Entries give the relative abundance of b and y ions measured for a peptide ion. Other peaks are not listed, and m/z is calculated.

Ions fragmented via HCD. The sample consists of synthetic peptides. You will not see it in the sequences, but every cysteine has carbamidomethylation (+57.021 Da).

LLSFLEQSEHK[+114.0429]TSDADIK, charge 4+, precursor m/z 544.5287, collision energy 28
147.1128,180 y1+
227.1754,380 b2+
260.1969,639 y2+
314.2074,70 b3+
375.2238,20 y3+
446.2609,130 y4+
461.2758,80 b4+
476.2490,10 b11+++
491.5707,20 y12+++
496.2564,20 y8++
534.5849,30 y13+++
561.2878,50 y5+
564.7858,100 y9++
572.2796,170 y14+++
574.3599,60 b5+
621.3024,150 y15+++
629.3071,50 y10++
648.3199,110 y6+
650.3130,420 y16+++
672.8231,360 y11++
688.0078,110 y17+++
703.4025,30 b6+
736.8524,340 y12++
749.3676,100 y7+
801.3737,749 y13++
857.9158,999 y14++
931.4500,120 y15++
974.9660,90 y16++
991.5055,30 y8+
1344.6390,10 y11+

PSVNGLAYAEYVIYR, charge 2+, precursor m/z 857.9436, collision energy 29
175.1190,100 y1+
185.0921,220 b2+
284.1605,130 b3+
338.1823,110 y2+
398.2034,170 b4+
451.2664,130 y3+
455.2249,50 b5+
568.3090,130 b6+
639.3461,100 b7+
713.3981,180 y5+
765.9012,20 y13++
802.4094,80 b8+
842.4407,210 y6+
873.4465,20 b9+
913.4778,440 y7+
1002.4891,20 b10+
1076.5411,739 y8+
1147.5782,999 y9+
1165.5524,20 b11+
1260.6624,170 y10+
1317.6837,340 y11+
1431.7267,330 y12+
1530.7952,90 y13+

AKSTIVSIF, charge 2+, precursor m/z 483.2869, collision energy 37
166.0863,999 y1+
200.1394,120 b2+
279.1703,110 y2+
287.1714,60 b3+
344.2054,20 b7++
388.2191,60 b4+
501.3031,150 b5+
600.3715,70 b6+
687.4036,100 b7+
800.4876,10 b8+